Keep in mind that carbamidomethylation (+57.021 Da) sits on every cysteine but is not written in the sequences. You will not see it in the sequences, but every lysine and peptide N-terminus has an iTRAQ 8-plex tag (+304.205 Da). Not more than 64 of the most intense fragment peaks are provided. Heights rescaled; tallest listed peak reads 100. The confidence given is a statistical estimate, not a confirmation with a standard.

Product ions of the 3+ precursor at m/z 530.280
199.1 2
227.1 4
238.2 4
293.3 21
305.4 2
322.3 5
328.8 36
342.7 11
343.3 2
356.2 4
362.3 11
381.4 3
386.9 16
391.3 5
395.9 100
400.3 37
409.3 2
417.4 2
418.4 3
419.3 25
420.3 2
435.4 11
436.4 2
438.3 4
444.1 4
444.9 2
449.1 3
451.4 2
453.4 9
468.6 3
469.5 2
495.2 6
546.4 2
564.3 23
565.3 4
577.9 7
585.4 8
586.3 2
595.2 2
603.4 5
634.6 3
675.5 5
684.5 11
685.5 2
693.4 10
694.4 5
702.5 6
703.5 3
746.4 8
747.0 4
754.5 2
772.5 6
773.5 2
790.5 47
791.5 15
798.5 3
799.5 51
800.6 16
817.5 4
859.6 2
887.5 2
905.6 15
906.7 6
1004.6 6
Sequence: GGPS(-18.01)VDPEELFR - 75%; alternatively GGPSVD(-18.01)PEELFR - 15%
The fragments leave the site open.
Measured neutral mass: 1587.818 Da
Explained peaks for the first candidate:
b4++	293.3
y2+	322.3
b1+	362.3
y6-H2O++	386.9
y6++	395.9
b6++	400.3
y3-H2O+	417.4
y3-NH3+	418.4
b2+	419.3
b2+ 13C	420.3
y3+	435.4
y3+ 13C	436.4
y7++	453.4
y4-H2O+	546.4
y4+	564.3
y4+ 13C	565.3
b9++	577.9
b4+	585.4
b4+ 13C	586.3
b10++	634.6
y5-H2O+	675.5
b5+	684.5
b5+ 13C	685.5
y5+	693.4
y5+ 13C	694.4
y6-H2O+	772.5
y6+	790.5
y6+ 13C	791.5
b6+	799.5
b6+ 13C	800.6
y7+	905.6
y7+ 13C	906.7
y8+	1004.6

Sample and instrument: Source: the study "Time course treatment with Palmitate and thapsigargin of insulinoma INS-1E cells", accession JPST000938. This sample is of Rattus rattus origin. Experimental condition: material: INS-1E insulinoma cells; strain: INS-1E. The enzyme used for digestion was trypsin. How were the spectra acquired? On LTQ Orbitrap Velos, using CID. The fragment scans are low resolution (about ±0.5 m/z).